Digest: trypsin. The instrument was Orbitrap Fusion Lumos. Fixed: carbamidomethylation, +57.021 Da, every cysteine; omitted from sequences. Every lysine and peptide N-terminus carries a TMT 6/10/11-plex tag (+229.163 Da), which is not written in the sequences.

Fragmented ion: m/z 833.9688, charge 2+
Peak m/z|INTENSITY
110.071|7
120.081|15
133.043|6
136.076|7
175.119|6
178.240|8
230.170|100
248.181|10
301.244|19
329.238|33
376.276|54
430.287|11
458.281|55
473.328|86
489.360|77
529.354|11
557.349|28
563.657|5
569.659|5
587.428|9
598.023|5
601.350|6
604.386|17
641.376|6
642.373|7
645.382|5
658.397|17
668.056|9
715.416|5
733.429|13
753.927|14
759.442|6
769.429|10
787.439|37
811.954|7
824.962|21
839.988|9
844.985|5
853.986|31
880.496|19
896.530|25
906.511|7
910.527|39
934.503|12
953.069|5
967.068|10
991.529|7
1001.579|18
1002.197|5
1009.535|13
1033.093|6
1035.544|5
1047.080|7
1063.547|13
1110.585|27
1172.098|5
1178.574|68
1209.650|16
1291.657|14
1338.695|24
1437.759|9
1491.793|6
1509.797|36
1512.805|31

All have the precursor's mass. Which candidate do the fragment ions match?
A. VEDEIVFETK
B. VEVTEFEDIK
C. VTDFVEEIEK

Candidate B, VEVTEFEDIK. b and y ions with a match: 6 for A, 18 for B and 5 for C.

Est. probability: 0.99
Peak annotations: [(376.276, "y1"), (489.360, "y2"), (604.386, "y3"), (733.429, "y4"), (880.496, "y5"), (1009.535, "y6"), (1110.585, "y7"), (1209.650, "y8"), (1338.695, "y9"), (329.238, "b1"), (458.281, "b2"), (557.349, "b3"), (658.397, "b4"), (787.439, "b5"), (934.503, "b6"), (1063.547, "b7"), (1178.574, "b8"), (1291.657, "b9"), (715.416, "y4-18"), (991.529, "y6-18"), (769.429, "b5-18"), (301.244, "a1"), (430.287, "a2"), (529.354, "a3"), (759.442, "a5"), (906.511, "a6"), (824.962, "precursor-18^2"), (120.081, "immonium F"), (230.170, "intact tag")]